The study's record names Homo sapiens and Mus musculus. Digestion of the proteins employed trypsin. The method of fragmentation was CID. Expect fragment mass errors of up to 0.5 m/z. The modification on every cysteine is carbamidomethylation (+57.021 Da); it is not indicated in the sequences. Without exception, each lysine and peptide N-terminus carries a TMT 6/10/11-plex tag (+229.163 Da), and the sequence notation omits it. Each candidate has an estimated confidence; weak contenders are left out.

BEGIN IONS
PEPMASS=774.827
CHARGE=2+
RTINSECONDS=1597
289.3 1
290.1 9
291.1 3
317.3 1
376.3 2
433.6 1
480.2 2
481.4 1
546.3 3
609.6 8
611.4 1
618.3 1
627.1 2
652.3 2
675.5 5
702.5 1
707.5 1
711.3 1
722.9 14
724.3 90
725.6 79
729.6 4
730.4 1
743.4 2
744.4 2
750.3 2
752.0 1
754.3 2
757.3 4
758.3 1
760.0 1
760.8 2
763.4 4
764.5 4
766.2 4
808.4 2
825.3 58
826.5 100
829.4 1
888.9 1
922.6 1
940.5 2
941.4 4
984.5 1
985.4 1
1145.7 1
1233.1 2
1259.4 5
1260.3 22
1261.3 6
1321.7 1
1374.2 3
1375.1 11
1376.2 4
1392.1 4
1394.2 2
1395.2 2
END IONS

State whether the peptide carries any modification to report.
None.

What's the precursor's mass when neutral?
A neutral mass of 1547.639 Da follows from (m/z − 1.00728) × 2.

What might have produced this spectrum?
{"SYEDPYCDDR": "almost certain"}

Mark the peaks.
290.1 y2, 609.6 b3, 724.3 b4, 825.3 y6, 1259.4 b8, 1374.2 b9

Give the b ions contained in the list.
b3, b4, b8 and b9.

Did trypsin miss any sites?
Zero.

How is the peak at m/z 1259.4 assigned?
m/z 1259.4 corresponds to b8, i.e. the first 8 residues (SYEDPYCD), charge 1+.